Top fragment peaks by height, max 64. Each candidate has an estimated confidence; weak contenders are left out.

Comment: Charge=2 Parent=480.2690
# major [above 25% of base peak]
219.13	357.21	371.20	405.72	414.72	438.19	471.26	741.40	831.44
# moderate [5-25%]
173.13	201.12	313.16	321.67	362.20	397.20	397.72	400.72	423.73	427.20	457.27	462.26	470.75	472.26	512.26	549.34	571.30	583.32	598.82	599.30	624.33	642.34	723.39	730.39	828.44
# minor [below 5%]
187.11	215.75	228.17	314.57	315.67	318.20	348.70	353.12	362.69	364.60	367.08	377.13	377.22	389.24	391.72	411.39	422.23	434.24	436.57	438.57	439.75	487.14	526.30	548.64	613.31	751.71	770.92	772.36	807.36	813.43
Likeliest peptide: KTFGHAVSL (prob. 99%)
Modifications: none
Chemical formula: C44H70N12O12
Theoretical neutral mass: 958.5236 Da
Explained intensity: 71%
Bonds covered: 8 of 8
Precursor neutral mass: 958.523 Da
Peak annotations:
y2 219.13
y3 318.20
y4 389.24
y5 526.30
y6 583.32
y7 730.39
y8 831.44
b3 377.22
b4 434.24
b5 571.30
b6 642.34
b6²⁺ 321.67
b7 741.40
b7²⁺ 371.20
b8 828.44
b8²⁺ 414.72
y2-H2O 201.12
y8-H2O 813.43
b6-H2O 624.33
b6-NH3²⁺ 313.16
b7-H2O 723.39
b7-H2O²⁺ 362.20
b7-NH3²⁺ 362.69
b8-H2O²⁺ 405.72
parent-H2O²⁺ 471.26
internal VS 187.11

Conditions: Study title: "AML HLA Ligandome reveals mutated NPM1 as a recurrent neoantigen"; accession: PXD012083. Species: Homo sapiens. Conditions of this sample: material: peripheral blood mononuclear cells; clinical group: acute myeloid leukemia; extract: HLA-bound peptides (immunoprecipitation). Protease: none. Ions fragmented via CID.